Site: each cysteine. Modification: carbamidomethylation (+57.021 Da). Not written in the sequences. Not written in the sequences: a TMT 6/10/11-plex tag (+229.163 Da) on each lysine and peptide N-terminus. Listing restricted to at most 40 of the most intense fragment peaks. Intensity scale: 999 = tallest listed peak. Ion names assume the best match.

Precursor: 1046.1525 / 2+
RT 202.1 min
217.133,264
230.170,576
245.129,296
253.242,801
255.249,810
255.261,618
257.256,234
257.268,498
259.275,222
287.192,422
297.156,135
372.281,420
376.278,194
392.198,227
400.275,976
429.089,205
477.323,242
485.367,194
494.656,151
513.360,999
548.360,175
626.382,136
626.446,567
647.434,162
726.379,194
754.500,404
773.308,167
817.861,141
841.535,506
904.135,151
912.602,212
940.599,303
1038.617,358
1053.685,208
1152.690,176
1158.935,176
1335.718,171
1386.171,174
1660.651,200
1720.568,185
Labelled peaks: 376.278 = y1 +K, 477.323 = y2 +T, 548.360 = y3 +A, 647.434 = y4 +V, 1038.617 = y7 +PFF, 287.192 = b1 +G, 400.275 = b2 +I, 513.360 = b3 +I, 626.446 = b4 +I, 754.500 = b5 +Q, 841.535 = b6 +S, 940.599 = b7 +V, 1053.685 = b8 +L, 372.281 = a2, 485.367 = a3, 912.602 = a7, 217.133 = PF-CO internal, 245.129 = PF internal, 392.198 = PFF internal, 230.170 = cleaved tag
Potential peptides:
- GIIIQSVLPFFVATK - very strong, 99%
Mods: only the fixed ones | Formula: C96[13C]8H169N19[15N]2O23 | Bonds covered: 12 of 14 | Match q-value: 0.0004 | Precursor neutral mass: 2090.290 Da | Order taken from the database: P9-F11

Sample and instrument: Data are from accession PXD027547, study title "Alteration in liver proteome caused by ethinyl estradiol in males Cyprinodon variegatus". The origin of the sample is Cyprinodon variegatus. Sample conditions: run type: fraction series; material: liver; sex: male; TMT mix: 5 ethinyl estradiol 100 ng/L pools and 5 solvent control (DMSO) pools; time: 7 days exposure. For digestion, trypsin was used. The measurements were made on LTQ Orbitrap Elite.